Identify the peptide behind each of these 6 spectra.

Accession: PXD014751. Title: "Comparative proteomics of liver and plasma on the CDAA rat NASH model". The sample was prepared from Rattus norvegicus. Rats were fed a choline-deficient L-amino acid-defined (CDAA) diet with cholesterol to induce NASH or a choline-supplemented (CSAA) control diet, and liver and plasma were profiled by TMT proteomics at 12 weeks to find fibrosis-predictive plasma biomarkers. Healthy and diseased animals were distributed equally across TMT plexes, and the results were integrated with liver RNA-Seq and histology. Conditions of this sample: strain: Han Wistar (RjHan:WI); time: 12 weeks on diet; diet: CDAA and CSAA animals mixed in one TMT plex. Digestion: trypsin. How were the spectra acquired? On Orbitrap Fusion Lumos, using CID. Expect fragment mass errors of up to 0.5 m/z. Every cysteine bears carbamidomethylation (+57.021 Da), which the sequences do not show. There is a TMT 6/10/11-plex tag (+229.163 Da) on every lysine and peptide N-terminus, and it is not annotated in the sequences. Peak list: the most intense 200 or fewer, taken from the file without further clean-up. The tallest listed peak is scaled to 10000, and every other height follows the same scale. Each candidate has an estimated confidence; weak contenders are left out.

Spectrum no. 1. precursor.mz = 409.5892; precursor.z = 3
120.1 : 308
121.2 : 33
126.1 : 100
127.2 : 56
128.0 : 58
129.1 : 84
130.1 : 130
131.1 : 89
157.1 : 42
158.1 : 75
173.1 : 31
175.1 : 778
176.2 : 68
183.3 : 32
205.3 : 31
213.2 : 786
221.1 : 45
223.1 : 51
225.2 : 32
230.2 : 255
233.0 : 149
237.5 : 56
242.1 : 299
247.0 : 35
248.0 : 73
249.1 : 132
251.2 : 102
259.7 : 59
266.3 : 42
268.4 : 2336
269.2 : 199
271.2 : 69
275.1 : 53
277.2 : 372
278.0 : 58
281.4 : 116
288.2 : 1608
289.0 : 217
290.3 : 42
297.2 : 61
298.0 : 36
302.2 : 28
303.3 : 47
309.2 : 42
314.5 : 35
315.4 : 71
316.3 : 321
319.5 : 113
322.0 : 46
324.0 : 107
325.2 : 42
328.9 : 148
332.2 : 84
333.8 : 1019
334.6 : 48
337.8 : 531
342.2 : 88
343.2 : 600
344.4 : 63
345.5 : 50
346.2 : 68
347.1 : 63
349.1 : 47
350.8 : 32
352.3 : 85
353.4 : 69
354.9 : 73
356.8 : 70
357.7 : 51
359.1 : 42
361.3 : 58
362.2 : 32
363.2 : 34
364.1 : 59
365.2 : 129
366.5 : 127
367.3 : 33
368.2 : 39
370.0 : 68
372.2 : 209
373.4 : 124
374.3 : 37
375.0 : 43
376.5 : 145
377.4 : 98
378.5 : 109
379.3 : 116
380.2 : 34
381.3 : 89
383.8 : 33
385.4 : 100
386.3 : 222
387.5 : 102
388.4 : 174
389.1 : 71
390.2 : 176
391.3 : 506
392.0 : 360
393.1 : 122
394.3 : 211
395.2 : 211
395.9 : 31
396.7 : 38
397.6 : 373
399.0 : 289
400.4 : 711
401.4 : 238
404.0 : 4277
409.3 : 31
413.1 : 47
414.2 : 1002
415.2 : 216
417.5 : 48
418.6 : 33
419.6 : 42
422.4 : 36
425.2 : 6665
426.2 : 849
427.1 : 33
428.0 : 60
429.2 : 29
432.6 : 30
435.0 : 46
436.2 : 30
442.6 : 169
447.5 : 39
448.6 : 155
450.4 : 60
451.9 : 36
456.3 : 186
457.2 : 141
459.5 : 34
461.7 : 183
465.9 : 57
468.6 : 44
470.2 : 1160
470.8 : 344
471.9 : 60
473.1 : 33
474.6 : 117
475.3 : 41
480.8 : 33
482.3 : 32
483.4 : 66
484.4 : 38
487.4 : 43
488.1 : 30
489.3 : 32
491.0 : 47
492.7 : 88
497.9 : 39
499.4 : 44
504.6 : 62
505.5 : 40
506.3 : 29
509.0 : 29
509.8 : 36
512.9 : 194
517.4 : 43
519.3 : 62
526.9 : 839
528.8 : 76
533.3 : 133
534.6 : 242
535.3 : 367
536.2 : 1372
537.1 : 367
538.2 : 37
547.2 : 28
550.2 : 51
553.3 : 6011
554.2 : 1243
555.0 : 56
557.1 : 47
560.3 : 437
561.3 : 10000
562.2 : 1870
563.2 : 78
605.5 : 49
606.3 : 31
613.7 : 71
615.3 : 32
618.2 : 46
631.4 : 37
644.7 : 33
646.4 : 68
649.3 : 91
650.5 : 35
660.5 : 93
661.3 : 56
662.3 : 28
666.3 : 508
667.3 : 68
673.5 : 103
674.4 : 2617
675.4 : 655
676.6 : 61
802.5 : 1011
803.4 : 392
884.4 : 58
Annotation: 175.1 is y1 +R, 288.2 is y2 +L, 425.2 is y3 +H, 213.2 is y3^2, 553.3 is y4 +Q, 277.2 is y4^2, 666.3 is y5 +I, 333.8 is y5^2, 343.2 is b1 +L, 414.2 is b2 +A, 561.3 is b3 +F, 674.4 is b4 +I, 337.8 is b4^2, 802.5 is b5 +Q, 470.2 is b6^2 +H, 526.9 is b7^2 +L, 536.2 is y4-NH3, 386.3 is a2, 120.1 is imm F, 415.2 is b2 13C, 426.2 is y3 13C, 537.1 is y4-NH3 13C, 554.2 is y4 13C, 562.2 is b3 13C, 667.3 is y5 13C, 675.4 is b4 13C, 803.4 is b5 13C
ID: LAFIQHLR (confidence 0.99)
Backbone bonds with an ion: 7 of 7
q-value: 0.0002
Organism: Rattus norvegicus
Neutral mass: 1225.746 Da
Termini: one end was not made by the enzyme

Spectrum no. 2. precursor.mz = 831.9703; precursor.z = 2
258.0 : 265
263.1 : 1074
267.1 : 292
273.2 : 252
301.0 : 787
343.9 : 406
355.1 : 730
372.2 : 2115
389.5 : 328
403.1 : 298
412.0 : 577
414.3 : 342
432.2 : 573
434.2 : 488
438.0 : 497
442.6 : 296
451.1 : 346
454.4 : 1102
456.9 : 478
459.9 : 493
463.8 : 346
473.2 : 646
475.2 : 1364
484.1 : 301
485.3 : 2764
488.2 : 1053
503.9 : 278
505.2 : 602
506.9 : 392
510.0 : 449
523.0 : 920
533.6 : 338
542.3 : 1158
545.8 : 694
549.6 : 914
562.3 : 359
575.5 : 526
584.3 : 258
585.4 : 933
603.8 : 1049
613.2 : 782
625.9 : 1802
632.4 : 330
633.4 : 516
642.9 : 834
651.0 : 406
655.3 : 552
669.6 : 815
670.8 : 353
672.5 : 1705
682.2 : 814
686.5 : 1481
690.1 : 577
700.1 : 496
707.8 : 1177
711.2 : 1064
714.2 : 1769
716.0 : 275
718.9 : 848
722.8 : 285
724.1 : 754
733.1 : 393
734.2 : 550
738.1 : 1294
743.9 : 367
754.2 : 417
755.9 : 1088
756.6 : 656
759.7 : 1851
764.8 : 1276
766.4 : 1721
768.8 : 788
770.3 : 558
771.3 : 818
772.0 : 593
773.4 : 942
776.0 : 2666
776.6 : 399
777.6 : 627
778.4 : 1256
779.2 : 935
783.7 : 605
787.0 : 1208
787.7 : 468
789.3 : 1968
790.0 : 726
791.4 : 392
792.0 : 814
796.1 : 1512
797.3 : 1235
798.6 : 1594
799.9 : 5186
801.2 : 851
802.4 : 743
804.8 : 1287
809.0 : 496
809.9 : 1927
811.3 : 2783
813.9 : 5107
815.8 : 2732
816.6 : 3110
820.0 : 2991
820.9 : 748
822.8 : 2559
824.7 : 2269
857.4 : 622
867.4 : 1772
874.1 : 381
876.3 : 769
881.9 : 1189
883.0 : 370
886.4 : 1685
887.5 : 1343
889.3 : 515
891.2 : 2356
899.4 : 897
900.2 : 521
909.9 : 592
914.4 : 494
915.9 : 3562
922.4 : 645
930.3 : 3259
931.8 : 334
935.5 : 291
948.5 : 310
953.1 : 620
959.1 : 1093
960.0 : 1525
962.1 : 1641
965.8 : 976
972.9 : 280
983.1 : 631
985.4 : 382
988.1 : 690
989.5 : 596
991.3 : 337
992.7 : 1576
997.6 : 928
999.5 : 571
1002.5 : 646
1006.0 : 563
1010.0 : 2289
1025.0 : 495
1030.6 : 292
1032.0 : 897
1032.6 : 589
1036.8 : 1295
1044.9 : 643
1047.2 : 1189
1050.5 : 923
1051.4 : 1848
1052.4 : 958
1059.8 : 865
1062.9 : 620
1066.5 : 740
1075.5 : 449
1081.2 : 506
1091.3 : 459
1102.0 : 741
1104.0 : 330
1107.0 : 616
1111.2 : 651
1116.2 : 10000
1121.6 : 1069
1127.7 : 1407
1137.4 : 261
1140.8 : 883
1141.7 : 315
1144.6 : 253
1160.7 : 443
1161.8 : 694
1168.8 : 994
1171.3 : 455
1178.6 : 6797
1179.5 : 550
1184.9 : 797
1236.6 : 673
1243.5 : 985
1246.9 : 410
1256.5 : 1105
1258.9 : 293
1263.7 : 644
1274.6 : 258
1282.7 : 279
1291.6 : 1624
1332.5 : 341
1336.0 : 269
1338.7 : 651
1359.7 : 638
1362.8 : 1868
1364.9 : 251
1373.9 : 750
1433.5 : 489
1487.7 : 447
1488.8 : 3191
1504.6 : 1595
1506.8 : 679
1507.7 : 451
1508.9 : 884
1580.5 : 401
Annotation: 672.5 is y6, 887.5 is y8 +SQ, 1050.5 is y9 +Y, 1121.6 is y10 +A, 1178.6 is y11 +G, 1291.6 is y12 +I, 1362.8 is y13 +A, 372.2 is b2 +AA, 485.3 is b3 +I, 542.3 is b4 +G, 1488.8 is b13, 584.3 is y5-NH3, 1032.6 is y9-H2O, 1144.6 is b10-NH3, 585.4 is a5, 822.8 is p-H2O^2, 1179.5 is y11 13C
ID: AAIGAYSQAVLVDR (confidence 0.99)
Backbone bonds with an ion: 8 of 13
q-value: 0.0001
Neutral mass: 1661.926 Da
Termini: one end was not made by the enzyme

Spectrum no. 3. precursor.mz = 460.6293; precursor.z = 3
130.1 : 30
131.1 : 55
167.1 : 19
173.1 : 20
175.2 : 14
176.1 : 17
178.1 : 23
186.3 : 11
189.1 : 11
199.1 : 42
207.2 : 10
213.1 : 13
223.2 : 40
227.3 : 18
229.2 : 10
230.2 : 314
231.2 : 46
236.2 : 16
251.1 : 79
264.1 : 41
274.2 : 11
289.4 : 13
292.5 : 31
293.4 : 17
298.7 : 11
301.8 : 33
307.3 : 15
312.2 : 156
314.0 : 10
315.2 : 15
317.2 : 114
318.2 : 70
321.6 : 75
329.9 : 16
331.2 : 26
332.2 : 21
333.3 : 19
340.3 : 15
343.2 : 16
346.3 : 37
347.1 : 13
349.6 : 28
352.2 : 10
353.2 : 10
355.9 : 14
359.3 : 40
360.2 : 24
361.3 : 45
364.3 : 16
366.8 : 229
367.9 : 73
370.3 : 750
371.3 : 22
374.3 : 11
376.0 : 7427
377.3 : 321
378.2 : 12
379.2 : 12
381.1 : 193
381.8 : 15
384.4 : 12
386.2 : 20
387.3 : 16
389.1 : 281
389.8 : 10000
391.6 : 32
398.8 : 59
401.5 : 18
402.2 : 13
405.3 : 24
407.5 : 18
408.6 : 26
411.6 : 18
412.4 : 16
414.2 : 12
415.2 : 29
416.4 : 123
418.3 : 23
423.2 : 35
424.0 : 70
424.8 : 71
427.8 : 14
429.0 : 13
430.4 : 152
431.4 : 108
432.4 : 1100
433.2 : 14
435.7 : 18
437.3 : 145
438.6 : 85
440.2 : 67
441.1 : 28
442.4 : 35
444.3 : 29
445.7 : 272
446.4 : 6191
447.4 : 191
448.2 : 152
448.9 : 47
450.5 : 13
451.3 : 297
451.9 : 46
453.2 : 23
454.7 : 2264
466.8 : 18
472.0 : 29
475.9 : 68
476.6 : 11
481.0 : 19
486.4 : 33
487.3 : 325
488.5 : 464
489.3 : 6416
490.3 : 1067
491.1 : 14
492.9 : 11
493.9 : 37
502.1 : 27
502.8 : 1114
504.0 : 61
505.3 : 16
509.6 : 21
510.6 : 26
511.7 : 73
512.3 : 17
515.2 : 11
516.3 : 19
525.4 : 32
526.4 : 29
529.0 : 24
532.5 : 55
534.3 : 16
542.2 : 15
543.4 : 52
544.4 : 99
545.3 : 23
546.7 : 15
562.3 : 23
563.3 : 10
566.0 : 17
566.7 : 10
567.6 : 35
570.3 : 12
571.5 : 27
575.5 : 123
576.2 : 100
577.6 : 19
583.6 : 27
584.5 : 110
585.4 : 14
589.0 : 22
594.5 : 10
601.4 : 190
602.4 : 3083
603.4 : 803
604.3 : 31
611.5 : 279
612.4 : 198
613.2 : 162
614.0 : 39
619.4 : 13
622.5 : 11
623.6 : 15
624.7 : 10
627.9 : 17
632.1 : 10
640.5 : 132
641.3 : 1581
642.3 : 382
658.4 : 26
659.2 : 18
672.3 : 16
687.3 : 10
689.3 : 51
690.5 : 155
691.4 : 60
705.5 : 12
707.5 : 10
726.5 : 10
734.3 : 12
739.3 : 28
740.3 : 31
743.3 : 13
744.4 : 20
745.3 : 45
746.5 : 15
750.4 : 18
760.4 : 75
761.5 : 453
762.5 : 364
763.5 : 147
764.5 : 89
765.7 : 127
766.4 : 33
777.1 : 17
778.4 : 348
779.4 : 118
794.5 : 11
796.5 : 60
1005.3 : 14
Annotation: 489.3 is y2 +IK, 602.4 is y3 +L, 370.3 is y4^2 +H, 487.3 is b3 +SIG, 641.3 is b5 +PG, 778.4 is b6 +H, 389.8 is b6^2, 446.4 is b7^2 +L, 502.8 is b8^2 +I, 454.7 is p-H2O^3, 490.3 is y2 13C, 603.4 is y3 13C, 642.3 is b5 13C, 779.4 is b6 13C
ID: SIGPGHLIK (confidence 0.99)
Backbone bonds with an ion: 5 of 8
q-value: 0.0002
Neutral mass: 1378.866 Da
Termini: one end was not made by the enzyme

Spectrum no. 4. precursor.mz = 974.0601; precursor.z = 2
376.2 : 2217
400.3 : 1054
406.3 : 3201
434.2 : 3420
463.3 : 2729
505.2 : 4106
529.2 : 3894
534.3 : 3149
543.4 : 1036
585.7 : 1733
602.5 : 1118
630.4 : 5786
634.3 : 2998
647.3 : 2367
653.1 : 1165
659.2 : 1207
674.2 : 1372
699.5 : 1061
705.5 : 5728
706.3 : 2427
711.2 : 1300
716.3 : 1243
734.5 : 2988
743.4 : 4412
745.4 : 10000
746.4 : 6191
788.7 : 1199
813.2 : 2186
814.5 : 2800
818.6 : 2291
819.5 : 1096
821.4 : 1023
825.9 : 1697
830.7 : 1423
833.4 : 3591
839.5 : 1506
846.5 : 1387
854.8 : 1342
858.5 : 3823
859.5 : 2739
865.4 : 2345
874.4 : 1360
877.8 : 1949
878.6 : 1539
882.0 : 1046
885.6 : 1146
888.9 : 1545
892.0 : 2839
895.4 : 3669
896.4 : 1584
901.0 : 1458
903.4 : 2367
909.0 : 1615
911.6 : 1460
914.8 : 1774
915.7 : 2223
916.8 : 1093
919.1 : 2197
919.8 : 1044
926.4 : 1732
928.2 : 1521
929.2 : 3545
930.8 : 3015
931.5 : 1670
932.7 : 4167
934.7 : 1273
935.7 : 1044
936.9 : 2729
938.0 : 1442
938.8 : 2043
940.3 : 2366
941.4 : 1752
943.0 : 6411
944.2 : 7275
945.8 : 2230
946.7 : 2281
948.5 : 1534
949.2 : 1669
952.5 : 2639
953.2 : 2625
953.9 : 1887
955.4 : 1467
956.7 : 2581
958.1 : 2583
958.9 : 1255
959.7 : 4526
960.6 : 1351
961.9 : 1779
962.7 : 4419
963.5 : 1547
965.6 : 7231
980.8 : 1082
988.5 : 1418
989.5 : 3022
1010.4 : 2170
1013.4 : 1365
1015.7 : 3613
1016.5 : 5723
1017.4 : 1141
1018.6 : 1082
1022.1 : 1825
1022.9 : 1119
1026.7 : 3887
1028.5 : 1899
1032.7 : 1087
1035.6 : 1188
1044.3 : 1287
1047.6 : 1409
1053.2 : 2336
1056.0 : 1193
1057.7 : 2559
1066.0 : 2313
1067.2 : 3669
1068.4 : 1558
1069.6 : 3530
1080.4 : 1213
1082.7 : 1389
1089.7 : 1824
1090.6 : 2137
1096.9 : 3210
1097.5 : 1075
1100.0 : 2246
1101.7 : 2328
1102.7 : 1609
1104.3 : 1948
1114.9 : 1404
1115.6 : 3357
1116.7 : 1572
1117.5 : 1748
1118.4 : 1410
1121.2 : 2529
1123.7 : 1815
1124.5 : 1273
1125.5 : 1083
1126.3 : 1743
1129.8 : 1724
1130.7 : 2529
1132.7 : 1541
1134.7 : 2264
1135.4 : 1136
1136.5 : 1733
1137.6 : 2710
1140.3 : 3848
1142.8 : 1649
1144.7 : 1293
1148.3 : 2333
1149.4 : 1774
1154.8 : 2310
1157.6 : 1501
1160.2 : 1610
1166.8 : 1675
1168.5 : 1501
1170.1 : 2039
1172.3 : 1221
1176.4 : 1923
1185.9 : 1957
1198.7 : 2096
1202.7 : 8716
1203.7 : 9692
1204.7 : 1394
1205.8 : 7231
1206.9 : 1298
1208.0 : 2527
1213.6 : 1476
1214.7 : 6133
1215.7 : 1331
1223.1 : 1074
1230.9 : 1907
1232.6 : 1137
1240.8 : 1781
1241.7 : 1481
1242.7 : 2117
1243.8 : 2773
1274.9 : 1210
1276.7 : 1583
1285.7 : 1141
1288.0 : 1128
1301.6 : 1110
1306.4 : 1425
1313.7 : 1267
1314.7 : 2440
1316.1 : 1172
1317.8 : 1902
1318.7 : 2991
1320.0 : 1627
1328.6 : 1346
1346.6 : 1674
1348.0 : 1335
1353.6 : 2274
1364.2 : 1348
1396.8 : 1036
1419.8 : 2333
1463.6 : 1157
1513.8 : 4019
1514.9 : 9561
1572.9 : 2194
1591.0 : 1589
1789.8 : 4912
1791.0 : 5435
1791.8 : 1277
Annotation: 376.2 is y1 +K, 505.2 is y2 +E, 634.3 is y3 +E, 705.5 is y4 +A, 818.6 is y5 +I, 931.5 is y6 +L, 988.5 is y7 +G, 1089.7 is y8 +T, 1202.7 is y9 +L, 1317.8 is y10 +D, 1513.8 is y12 +PV, 434.2 is b2 +GF, 630.4 is b4 +PV, 745.4 is b5 +D, 858.5 is b6 +L, 959.7 is b7 +T, 1016.5 is b8 +G, 1242.7 is b10 +LI, 1313.7 is b11 +A, 406.3 is a2, 706.3 is y4 13C, 746.4 is b5 13C, 819.5 is y5 13C, 960.6 is b7 13C, 1017.4 is b8 13C
ID: GFPVDLTGLIAEEK (confidence 0.99)
Backbone bonds with an ion: 11 of 13
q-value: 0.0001
Organism: Rattus norvegicus
Neutral mass: 1946.106 Da
Termini: one end was not made by the enzyme

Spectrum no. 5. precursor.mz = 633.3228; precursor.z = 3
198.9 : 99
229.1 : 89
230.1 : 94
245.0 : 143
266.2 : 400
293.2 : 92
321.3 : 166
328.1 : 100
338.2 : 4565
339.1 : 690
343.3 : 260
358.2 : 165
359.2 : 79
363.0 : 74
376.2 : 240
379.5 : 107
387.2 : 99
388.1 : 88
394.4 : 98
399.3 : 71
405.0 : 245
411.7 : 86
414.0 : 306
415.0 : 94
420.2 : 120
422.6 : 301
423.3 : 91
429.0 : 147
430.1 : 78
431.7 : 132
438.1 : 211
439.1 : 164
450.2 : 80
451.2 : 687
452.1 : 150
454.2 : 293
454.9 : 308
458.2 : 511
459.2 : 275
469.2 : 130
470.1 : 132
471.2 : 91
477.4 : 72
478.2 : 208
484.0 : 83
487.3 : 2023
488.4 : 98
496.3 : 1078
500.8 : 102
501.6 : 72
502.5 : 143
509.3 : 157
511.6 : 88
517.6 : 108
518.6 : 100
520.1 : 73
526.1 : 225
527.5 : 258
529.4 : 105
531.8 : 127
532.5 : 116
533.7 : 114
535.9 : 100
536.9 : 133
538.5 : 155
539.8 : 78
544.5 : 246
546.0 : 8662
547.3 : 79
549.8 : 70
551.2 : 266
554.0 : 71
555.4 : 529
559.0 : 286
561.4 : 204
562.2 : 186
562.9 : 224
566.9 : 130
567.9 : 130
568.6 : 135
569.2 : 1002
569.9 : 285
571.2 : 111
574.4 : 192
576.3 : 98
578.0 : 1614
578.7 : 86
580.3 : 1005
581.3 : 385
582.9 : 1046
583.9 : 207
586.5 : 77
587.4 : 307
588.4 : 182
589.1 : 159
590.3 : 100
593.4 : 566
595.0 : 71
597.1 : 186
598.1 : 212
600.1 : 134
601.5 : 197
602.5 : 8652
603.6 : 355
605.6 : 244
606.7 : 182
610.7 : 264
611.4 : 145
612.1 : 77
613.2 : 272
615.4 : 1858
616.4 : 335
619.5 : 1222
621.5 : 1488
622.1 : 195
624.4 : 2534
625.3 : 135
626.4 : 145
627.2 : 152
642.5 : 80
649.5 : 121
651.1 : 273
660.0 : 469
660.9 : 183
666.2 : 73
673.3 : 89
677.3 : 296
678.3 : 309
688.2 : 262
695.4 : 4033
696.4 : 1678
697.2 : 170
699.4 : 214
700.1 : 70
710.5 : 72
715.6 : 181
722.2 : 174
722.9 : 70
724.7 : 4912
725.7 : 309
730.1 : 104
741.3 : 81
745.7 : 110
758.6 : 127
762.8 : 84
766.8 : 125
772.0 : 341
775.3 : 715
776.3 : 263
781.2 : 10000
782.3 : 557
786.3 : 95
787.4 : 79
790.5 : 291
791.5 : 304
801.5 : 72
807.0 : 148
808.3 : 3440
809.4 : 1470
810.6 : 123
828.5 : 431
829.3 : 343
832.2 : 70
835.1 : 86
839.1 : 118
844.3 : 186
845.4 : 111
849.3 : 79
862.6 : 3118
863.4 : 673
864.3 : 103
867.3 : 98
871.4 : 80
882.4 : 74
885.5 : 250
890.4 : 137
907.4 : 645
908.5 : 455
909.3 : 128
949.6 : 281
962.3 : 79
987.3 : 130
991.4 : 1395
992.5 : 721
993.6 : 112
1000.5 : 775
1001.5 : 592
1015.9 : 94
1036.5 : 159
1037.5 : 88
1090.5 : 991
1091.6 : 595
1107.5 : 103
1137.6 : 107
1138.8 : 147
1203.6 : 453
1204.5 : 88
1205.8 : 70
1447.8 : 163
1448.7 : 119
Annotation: 338.2 is y2 +YR, 451.2 is y3 +L, 580.3 is y4 +E, 695.4 is y5 +D, 808.3 is y6 +L, 907.4 is y7 +V, 454.2 is y7^2, 343.3 is b1 +I, 458.2 is b2 +D, 587.4 is b3 +E, 775.3 is b5 +TS, 991.4 is b7 +SE, 496.3 is b7^2, 1090.5 is b8 +V, 546.0 is b8^2, 1203.6 is b9 +L, 602.5 is b9^2, 660.0 is b10^2 +D, 724.7 is b11^2 +E, 781.2 is b12^2 +L, 862.6 is b13^2 +Y, 677.3 is y5-H2O, 678.3 is y5-NH3, 569.2 is b3-H2O, 487.3 is b7-H2O^2, 452.1 is y3 13C, 581.3 is y4 13C, 696.4 is y5 13C, 776.3 is b5 13C, 809.4 is y6 13C, 908.5 is y7 13C, 992.5 is b7 13C, 1091.6 is b8 13C, 1204.5 is b9 13C
ID: IDETSSEVLDELYR (confidence 0.99)
Backbone bonds with an ion: 11 of 13
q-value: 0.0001
Organism: Rattus norvegicus
Neutral mass: 1896.947 Da
Termini: one end was not made by the enzyme

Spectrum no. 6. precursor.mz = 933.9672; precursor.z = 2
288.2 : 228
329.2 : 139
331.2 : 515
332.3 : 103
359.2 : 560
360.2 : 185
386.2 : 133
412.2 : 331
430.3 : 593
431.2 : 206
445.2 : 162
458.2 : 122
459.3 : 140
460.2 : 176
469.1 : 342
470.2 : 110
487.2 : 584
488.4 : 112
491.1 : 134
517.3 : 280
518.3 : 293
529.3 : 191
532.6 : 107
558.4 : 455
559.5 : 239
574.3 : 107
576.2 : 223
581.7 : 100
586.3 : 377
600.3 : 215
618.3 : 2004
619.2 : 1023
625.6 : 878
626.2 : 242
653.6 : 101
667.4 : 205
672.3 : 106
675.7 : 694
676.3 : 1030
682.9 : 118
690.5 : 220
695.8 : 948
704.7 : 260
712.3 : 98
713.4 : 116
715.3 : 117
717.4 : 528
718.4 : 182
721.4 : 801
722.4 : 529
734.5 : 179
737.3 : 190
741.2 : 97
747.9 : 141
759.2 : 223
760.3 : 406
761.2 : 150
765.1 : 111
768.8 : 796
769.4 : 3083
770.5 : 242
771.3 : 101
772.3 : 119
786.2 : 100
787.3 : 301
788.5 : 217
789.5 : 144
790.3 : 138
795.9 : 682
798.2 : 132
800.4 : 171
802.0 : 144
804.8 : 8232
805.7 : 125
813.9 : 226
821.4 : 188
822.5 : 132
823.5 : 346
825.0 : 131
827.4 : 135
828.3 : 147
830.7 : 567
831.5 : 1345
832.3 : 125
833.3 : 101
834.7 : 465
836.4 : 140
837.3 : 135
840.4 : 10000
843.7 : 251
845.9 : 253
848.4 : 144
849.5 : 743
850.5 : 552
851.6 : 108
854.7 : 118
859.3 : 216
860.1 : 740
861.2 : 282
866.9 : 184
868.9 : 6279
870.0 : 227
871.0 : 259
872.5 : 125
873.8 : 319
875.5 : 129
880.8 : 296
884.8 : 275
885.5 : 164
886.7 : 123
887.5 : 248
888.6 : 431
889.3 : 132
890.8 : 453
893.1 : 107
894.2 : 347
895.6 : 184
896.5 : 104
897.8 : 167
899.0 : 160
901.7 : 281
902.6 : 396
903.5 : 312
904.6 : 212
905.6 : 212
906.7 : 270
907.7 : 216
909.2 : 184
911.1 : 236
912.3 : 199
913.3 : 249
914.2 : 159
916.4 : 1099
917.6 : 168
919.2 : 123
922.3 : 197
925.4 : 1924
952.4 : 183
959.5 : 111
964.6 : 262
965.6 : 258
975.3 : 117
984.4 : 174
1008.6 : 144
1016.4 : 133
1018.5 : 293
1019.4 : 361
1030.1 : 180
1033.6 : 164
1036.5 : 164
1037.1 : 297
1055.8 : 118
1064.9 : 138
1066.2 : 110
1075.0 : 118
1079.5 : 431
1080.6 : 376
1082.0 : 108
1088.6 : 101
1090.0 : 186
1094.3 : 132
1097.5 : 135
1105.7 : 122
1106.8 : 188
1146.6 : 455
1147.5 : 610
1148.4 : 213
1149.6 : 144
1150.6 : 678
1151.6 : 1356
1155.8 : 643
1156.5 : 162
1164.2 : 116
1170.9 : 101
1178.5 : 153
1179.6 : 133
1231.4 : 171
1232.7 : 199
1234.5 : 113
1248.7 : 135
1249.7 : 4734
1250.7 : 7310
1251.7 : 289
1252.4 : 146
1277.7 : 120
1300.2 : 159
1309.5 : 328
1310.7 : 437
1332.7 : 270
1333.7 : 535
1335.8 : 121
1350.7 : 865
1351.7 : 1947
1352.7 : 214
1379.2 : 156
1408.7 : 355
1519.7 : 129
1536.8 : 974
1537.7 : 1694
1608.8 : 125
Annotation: 517.3 is y6, 618.3 is y7 +T, 717.4 is y8 +V, 1018.5 is y11 +DDA, 1146.6 is y12 +Q, 1309.5 is y13 +Y, 558.4 is b3 +TNL, 721.4 is b4 +Y, 849.5 is b5 +Q, 964.6 is b6 +D, 1079.5 is b7 +D, 1150.6 is b8 +A, 1249.7 is b9 +V, 1350.7 is b10 +T, 600.3 is y7-H2O, 831.5 is b5-H2O, 1332.7 is b10-H2O, 1333.7 is b10-NH3, 1536.8 is y15 or b12, 619.2 is y7 13C, 718.4 is y8 13C, 1080.6 is b7 13C
ID: TNLYQDDAVTGEAAGL (confidence 0.99)
Backbone bonds with an ion: 8 of 15
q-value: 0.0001
Organism: Rattus norvegicus
Neutral mass: 1865.920 Da
Termini: one end was not made by the enzyme